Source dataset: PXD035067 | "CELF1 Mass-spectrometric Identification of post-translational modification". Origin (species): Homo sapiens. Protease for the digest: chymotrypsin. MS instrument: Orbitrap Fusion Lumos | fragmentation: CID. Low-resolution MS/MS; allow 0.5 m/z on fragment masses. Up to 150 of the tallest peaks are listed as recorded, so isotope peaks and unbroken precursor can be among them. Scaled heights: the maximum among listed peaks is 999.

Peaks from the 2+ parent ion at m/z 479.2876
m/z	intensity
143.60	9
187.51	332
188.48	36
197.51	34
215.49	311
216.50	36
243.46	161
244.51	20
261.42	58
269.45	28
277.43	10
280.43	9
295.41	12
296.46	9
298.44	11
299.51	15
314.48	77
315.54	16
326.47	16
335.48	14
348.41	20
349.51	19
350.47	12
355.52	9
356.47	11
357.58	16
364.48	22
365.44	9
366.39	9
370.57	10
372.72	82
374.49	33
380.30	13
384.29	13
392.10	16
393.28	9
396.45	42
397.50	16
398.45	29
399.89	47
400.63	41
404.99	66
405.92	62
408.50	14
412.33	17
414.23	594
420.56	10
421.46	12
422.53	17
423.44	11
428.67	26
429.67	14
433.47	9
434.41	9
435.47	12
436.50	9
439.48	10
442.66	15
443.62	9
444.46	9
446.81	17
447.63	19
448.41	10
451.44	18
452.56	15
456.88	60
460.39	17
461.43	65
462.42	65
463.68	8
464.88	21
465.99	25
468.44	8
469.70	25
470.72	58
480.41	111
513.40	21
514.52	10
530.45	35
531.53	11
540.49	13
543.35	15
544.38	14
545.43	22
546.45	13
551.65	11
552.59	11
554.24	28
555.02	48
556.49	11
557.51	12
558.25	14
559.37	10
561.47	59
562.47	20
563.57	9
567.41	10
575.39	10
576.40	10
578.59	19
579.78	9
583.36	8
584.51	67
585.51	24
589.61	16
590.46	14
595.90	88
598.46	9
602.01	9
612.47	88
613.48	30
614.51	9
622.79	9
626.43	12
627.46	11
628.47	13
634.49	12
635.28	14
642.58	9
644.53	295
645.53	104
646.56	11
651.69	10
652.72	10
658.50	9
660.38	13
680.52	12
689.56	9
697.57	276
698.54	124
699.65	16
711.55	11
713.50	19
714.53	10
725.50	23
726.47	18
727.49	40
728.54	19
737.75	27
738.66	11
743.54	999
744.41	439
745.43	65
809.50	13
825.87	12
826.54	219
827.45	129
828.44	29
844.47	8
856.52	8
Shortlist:
  TLVNRIEL (near certain, 99%)
Modifications: none
Chemical formula: C42H76N12O13
Error: -5.0 ppm
Intensity explained: 50%
Backbone bonds with an ion: 6 of 7
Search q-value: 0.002
Precursor neutral mass: 956.561 Da
Residues whose order the peaks leave open: T1-L2
Ions assigned: 261.42 -> y2; 372.72 -> y6^2; 374.49 -> y3; 414.23 -> b7^2; 513.40 -> y4-NH3; 514.52 -> y4-NH3 M+1; 530.45 -> y4; 531.53 -> y4 M+1; 584.51 -> b5; 585.51 -> b5 M+1; 644.53 -> y5; 645.53 -> y5 M+1; 697.57 -> b6; 698.54 -> b6 M+1; 725.50 -> y6-H2O; 743.54 -> y6; 744.41 -> y6 M+1; 826.54 -> b7; 827.45 -> b7 M+1